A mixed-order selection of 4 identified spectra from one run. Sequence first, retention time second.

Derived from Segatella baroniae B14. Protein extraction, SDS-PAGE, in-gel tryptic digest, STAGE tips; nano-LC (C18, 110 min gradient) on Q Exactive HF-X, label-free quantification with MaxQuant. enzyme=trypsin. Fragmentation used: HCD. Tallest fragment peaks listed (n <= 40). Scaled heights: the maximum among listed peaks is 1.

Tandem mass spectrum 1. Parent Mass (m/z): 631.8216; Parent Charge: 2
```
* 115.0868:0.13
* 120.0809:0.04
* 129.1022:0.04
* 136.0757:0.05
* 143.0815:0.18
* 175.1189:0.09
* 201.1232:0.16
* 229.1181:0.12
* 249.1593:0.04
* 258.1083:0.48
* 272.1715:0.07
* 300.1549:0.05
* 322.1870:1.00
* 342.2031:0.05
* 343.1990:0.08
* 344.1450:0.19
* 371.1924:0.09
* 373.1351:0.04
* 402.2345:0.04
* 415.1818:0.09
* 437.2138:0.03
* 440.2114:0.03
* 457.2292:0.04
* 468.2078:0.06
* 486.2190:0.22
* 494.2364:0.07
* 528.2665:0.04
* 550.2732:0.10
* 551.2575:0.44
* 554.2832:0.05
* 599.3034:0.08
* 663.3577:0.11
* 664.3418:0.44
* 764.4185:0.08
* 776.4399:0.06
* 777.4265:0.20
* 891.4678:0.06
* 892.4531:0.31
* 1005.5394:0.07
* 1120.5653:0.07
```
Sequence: AADLDILGGN[Deamidated]FR (very high)
What each peak is: 115.0868 -> a_2, 120.0809 -> immonium F, 143.0815 -> b_2, 175.1189 -> y_1, 201.1232 -> internal DL-CO, 229.1181 -> internal DL, 258.1083 -> b_3, 300.1549 -> internal ADL, 322.1870 -> y_2, 342.2031 -> internal LDI, 343.1990 -> a_4, 344.1450 -> internal DLD, 371.1924 -> b_4, 415.1818 -> internal ADLD, 437.2138 -> y_3, 457.2292 -> internal DLDI, 468.2078 -> b_5-H2O, 486.2190 -> b_5, 494.2364 -> y_4, 551.2575 -> y_5, 599.3034 -> b_6, 664.3418 -> y_6, 777.4265 -> y_7, 892.4531 -> y_8, 1005.5394 -> y_9, 1120.5653 -> y_10
Retention time: 71.0 min

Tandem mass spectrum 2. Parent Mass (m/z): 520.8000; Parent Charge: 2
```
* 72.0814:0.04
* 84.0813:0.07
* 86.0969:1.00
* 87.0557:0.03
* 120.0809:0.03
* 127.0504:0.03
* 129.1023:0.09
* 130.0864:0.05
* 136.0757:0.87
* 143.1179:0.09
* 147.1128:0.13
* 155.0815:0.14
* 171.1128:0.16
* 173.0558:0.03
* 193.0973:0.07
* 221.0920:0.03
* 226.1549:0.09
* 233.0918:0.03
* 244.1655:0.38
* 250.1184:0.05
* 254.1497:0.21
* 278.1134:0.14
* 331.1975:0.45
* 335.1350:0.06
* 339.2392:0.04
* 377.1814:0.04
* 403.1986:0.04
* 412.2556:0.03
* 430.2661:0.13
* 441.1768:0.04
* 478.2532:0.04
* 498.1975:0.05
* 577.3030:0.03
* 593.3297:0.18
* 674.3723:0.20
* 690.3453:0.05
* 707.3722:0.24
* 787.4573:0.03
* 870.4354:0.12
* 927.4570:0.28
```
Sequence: PGVIPVTTEK (very high)
What each peak is: 72.0814 -> immonium V, 84.0813 -> immonium K-NH3, 86.0969 -> immonium L/I, 129.1023 -> y_1-H2O, 130.0864 -> y_1-NH3, 147.1128 -> y_1, 155.0815 -> b_2, 226.1549 -> a_3, 254.1497 -> b_3, 478.2532 -> y_4, 674.3723 -> y_6, 787.4573 -> y_7
Retention time: 46.2 min

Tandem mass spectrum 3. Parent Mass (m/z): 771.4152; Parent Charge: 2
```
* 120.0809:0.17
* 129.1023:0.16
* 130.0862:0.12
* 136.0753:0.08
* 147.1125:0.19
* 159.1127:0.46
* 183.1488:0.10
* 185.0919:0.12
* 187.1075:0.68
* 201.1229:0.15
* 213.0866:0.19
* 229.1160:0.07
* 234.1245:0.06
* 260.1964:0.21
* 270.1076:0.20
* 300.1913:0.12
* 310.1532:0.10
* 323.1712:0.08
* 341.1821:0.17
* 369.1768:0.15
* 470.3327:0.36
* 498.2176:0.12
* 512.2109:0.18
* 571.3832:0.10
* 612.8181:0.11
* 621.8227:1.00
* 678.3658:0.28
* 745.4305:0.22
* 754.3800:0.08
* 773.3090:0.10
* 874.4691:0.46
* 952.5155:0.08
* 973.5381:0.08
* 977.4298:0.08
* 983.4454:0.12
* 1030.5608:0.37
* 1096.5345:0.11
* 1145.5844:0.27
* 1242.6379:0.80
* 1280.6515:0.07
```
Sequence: SVLPDGVEC[Propionamide]TPIIK (high)
What each peak is: 129.1023 -> y_1-H2O, 130.0862 -> y_1-NH3, 147.1125 -> y_1, 159.1127 -> a_2, 185.0919 -> internal PD-CO, 187.1075 -> b_2, 201.1229 -> internal VE-CO, 213.0866 -> internal PD, 229.1160 -> internal VE, 260.1964 -> y_2, 270.1076 -> internal PDG, 300.1913 -> b_3, 369.1768 -> internal PDGV, 470.3327 -> y_4, 498.2176 -> internal PDGVE, 571.3832 -> y_5, 612.8181 -> y_11-H2O++, 621.8227 -> y_11++, 678.3658 -> y_12++, 745.4305 -> y_6, 874.4691 -> y_7, 973.5381 -> y_8, 1030.5608 -> y_9, 1145.5844 -> y_10, 1242.6379 -> y_11
Retention time: 64.0 min

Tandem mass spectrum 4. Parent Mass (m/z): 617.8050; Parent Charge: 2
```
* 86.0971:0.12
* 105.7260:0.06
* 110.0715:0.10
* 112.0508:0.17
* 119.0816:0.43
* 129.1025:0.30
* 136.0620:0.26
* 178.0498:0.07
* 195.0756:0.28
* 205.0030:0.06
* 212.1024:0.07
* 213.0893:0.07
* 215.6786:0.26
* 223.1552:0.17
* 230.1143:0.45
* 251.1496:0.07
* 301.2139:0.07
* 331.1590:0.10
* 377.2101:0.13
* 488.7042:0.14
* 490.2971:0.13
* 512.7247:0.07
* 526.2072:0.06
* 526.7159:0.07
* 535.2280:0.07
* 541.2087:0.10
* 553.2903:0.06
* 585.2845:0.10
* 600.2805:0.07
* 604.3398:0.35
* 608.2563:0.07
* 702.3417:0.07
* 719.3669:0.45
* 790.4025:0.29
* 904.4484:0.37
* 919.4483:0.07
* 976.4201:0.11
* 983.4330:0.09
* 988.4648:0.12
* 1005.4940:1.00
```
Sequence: TQTNAN[Deamidated]NITTR (high)
What each peak is: 86.0971 -> immonium L/I, 212.1024 -> b_2-H2O, 213.0893 -> b_2-NH3, 230.1143 -> b_2, 331.1590 -> b_3, 377.2101 -> y_3, 490.2971 -> y_4, 604.3398 -> y_5, 702.3417 -> y_6-NH3, 719.3669 -> y_6, 790.4025 -> y_7, 904.4484 -> y_8, 988.4648 -> y_9-NH3, 1005.4940 -> y_9
Retention time: 26.9 min